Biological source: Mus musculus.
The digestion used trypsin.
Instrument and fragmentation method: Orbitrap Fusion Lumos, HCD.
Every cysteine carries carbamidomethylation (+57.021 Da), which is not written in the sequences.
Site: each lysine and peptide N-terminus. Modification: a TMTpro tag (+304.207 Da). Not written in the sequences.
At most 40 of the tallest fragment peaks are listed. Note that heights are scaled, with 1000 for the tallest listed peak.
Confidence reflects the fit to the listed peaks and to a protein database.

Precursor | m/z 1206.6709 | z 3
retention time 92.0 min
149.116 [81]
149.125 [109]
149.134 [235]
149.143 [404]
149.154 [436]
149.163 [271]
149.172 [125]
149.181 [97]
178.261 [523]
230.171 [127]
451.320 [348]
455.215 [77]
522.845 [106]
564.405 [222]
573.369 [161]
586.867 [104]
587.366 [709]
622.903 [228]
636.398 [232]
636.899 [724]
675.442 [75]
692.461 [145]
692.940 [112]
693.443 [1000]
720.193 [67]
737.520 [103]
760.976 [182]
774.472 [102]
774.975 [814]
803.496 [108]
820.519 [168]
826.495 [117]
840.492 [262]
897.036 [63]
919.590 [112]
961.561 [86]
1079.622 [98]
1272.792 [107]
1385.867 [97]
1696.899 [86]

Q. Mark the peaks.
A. 451.320 (y1), 564.405 (y2), 692.461 (y3), 820.519 (y4), 919.590 (y5), 1079.622 (y6), 1696.899 (y11), 737.520 (b1), 522.845 (b4 2+), 587.366 (b5 2+), 1272.792 (b6), 636.899 (b6 2+), 1385.867 (b7), 693.443 (b7 2+), 774.975 (b8 2+), 840.492 (b9 2+), 897.036 (b10 2+), 961.561 (b11 2+), 675.442 (y3-NH3), 803.496 (y4-NH3), 455.215 (int(EPID))

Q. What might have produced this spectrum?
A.
1) KHGLEVIYMIEPIDEYCVQQLK (confidence 0.99)

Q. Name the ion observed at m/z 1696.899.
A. The ion at m/z 1696.899 is y11, corresponding to the last 11 residues (PIDEYCVQQLK), charge 1+.

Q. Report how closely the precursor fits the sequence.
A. Calculated m/z 1206.6679 implies an error of +2.5 ppm.

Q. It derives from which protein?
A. Heat shock protein HSP 90-alpha (Hsp90aa1, P07901), residues 514 to 535.

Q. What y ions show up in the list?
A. y1, y2, y3, y4, y5, y6 and y11.